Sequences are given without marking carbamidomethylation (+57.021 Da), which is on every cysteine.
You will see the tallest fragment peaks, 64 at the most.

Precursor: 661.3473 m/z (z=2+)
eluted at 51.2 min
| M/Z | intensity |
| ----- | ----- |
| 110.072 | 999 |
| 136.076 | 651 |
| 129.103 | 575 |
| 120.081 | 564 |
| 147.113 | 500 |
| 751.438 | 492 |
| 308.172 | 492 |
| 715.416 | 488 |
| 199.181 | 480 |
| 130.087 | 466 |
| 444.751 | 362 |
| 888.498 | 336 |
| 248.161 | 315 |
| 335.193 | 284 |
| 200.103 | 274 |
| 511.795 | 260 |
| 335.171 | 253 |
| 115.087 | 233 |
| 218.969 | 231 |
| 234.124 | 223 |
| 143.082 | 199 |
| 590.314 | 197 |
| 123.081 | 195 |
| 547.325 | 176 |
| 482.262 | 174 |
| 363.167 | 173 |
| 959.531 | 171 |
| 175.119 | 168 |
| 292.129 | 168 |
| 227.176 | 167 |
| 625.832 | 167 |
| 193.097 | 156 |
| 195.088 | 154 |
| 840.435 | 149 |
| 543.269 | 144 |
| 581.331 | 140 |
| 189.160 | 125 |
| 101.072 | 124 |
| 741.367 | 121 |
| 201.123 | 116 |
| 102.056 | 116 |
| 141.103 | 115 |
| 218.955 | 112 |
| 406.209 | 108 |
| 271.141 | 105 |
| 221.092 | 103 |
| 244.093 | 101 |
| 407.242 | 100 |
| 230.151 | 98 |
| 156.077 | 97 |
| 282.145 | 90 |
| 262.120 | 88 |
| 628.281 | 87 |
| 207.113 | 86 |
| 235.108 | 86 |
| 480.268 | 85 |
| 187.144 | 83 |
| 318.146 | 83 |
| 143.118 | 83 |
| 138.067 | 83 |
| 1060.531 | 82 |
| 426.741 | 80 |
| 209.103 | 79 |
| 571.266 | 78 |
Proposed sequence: AAGYAHGLVFSTK - 0.99
PTMs: none
Species: Homo sapiens
Measured neutral mass: 1320.680 Da
Assigned peaks: 147.113 y1, 248.161 y2, 335.193 y3, 482.262 y4, 581.331 y5, 751.438 y7, 888.498 y8, 444.751 y8^2, 959.531 y9, 480.268 y9^2, 590.314 y11^2, 625.832 y12^2, 143.082 b2, 200.103 b3, 363.167 b4, 571.266 b6, 628.281 b7, 741.367 b8, 840.435 b9, 129.103 y1-H2O, 130.087 y1-NH3, 230.151 y2-H2O, 115.087 a2, 335.171 a4, 543.269 a6, 193.097 internal-GY-CO, 195.088 internal-HG, 207.113 internal-YA-CO, 209.103 internal-AH, 221.092 internal-GY, 235.108 internal-YA, 292.129 internal-AGY, 308.172 internal-HGL, 407.242 internal-HGLV, 110.072 H immonium, 120.081 F immonium, 136.076 Y immonium

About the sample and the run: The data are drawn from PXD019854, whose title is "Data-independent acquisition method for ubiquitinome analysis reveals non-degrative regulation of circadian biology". Taxonomy: Homo sapiens. Experimental condition: strain: U2OS; material: cells; treatment: MG132 (proteasome inhibitor); dose: 10 µM; time: 4 h; medium: DMEM with 10% fetal bovine serum; extract: diGly (K-ε-GG) antibody enrichment; fraction: pool P1. Protease: trypsin. Acquisition: HCD on Q Exactive.